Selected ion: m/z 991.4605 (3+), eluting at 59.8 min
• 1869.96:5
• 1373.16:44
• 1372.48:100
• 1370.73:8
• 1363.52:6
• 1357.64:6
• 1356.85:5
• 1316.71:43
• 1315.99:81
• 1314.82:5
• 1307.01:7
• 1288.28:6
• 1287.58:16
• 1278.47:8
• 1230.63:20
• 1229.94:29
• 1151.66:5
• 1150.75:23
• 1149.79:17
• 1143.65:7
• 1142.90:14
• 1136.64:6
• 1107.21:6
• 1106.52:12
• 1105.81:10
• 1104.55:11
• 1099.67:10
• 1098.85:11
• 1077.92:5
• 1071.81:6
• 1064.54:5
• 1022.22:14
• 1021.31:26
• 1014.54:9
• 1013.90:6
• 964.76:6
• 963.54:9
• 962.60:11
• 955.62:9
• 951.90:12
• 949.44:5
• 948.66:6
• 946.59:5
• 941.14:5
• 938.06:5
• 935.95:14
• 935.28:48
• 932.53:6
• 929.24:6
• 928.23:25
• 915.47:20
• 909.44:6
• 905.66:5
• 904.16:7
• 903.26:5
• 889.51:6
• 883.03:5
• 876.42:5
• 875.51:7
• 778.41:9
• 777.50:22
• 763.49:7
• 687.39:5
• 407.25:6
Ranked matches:
1) TQLGDC(cam)SGIGDPTHYGYSTGQPC(pam)VFIK	70%
Explained peaks:
y3 407.25
y6 777.50
y7 905.66
y8 962.60
y10 1150.75
y12 1370.73
y16^2 935.28
y18^2 1021.31
y19^2 1077.92
y20^2 1106.52
y21^2 1149.79
y22^2 1229.94
y23^2 1287.58
y24^2 1315.99
y25^2 1372.48
b9 932.53
b11 1104.55
b18^2 955.62
b21^2 1098.85
b18-18^2 946.59
b9-17 or y25^3 915.47
y6 iso1 778.41
y8 iso1 963.54
y10 iso1 1151.66

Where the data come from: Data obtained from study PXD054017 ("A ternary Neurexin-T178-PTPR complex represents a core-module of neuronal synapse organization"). Species listed for the study: Mus musculus and Rattus norvegicus. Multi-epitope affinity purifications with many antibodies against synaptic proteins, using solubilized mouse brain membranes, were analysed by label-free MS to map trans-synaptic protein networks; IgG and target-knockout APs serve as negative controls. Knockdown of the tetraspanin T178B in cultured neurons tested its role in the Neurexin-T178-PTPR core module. Experimental condition: material: brain membrane fraction; treatment: affinity purification with anti-NRX1-3; method: Orbitrap Elite, CID top10. Digestion protease: trypsin. The fragments were produced by CID. Fragments were measured at unit resolution, so match them within 0.5 m/z.